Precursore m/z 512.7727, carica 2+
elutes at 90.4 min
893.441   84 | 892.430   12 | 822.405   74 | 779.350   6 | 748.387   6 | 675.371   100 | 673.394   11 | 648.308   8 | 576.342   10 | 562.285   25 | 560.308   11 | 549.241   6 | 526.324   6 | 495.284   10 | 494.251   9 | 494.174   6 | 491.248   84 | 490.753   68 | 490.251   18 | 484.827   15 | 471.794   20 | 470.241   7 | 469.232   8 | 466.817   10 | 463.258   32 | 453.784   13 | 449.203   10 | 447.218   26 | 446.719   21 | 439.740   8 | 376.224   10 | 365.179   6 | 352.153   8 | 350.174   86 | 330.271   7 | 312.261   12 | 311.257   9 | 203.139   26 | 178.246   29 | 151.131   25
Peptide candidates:
#1 YLGDLIM[Oxidation]AL: 99%
PTMs: oxidation on M7
Molecular formula: C47H77N9O14S
Theoretical neutral mass: 1023.5311 Da
Error: -0.2 ppm
Backbone bonds with an ion: 6 of 8
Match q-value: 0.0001
Neutral mass: 1023.531 Da
Ion assignments:
m/z 203.139: y2
m/z 350.174: y3
m/z 463.258: y4
m/z 576.342: y5
m/z 748.387: y7
m/z 449.203: b4
m/z 562.285: b5
m/z 675.371: b6
m/z 822.405: b7
m/z 893.441: b8

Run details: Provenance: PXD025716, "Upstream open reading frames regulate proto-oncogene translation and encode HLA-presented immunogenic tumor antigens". The material is from Homo sapiens. Sample details: material: CD34-enriched hematopoietic progenitor cells from mobilized blood; clinical group: benign (no hematological malignancy); extract: HLA class I peptides (W6/32 immunoaffinity); method: nano-LC-MS/MS, Orbitrap Fusion Lumos, CID, positive. The workflow contained no protease digestion step. Fragmentation | CID.